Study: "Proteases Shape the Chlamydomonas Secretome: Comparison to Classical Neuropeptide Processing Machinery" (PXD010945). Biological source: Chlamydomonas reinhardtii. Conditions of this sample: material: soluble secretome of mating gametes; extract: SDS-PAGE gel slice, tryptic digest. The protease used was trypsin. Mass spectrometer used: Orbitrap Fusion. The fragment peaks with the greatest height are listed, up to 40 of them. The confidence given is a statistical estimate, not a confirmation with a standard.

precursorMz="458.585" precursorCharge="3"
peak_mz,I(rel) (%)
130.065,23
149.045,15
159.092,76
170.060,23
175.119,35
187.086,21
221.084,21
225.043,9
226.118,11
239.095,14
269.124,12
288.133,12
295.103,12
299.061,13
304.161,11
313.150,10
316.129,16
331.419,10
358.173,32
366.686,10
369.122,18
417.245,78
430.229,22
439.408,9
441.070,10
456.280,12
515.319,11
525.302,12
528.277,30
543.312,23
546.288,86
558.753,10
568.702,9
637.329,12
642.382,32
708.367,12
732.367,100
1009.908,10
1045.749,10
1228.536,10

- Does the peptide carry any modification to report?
  No modifications to list.

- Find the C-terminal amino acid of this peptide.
  It is arginine (R).

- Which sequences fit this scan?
  DKSVLVWELER (prob. 0.99)

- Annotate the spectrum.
  175.119 -> y1+ +R | 304.161 -> y2+ +E | 417.245 -> y3+ +L | 546.288 -> y4+ +E | 732.367 -> y5+ +W | 366.686 -> y5++ | 430.229 -> b4+ | 543.312 -> b5+ +L | 642.382 -> b6+ +V | 528.277 -> y4-H2O+ | 358.173 -> y5-NH3++ | 226.118 -> b2-H2O+ | 313.150 -> b3-H2O+ | 525.302 -> b5-H2O+ | 515.319 -> a5+ | 288.133 -> internal-WE-CO | 316.129 -> internal-WE | 159.092 -> imm W